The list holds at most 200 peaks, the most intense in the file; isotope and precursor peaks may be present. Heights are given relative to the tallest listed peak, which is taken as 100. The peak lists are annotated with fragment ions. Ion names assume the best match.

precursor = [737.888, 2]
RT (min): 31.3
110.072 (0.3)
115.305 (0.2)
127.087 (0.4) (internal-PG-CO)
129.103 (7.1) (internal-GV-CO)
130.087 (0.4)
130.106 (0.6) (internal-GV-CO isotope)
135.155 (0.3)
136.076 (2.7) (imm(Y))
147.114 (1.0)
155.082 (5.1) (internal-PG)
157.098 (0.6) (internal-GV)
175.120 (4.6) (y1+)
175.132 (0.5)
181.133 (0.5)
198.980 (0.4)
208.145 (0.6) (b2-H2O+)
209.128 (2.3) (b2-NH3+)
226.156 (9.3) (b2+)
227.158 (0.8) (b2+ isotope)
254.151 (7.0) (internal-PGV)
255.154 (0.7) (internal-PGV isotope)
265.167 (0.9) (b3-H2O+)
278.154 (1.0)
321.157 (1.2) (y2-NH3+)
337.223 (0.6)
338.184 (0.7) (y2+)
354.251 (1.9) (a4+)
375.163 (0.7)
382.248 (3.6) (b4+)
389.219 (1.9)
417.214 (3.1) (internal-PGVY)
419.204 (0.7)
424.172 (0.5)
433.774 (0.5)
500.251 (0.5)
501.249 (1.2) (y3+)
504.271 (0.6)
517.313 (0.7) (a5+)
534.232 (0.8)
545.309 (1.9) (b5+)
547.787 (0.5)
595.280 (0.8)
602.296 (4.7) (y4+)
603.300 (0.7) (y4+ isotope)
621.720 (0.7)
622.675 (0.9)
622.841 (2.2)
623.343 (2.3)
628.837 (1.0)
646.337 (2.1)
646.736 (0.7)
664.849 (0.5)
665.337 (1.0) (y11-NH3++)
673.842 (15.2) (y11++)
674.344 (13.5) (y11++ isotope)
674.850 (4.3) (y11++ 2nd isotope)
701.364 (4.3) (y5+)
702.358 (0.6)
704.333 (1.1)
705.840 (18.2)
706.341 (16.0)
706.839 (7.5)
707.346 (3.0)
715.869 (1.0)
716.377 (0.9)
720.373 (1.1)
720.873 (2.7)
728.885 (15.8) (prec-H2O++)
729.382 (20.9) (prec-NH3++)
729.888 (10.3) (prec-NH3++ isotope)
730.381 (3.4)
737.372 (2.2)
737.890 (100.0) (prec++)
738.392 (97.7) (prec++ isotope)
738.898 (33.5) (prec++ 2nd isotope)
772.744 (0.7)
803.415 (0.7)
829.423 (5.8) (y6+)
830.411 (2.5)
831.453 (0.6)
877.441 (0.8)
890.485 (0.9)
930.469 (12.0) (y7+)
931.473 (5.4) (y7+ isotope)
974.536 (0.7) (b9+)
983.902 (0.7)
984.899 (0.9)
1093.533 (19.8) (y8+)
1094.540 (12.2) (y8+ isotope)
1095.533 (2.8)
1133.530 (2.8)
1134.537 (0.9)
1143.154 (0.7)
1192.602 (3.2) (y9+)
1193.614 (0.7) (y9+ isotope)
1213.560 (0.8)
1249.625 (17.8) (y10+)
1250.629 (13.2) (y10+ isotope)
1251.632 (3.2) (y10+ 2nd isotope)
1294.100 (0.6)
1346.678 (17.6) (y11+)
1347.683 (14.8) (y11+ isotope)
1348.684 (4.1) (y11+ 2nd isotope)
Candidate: KPGVYTQVTYYR
Confidence in the match: very high
Mods: none
Chemical formula: C69H103N17O19
Theoretical neutral mass: 1473.7616 Da
Explained intensity: 84%
From protein: Transmembrane protease serine 11A (TMPRSS11A, Q6ZMR5)
Residues: 398-409
Protein's organism: Homo sapiens
Observed mass: 1473.761 Da
Residues whose order the peaks leave open: none

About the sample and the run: Sample organism: Homo sapiens. Fragmentation by HCD.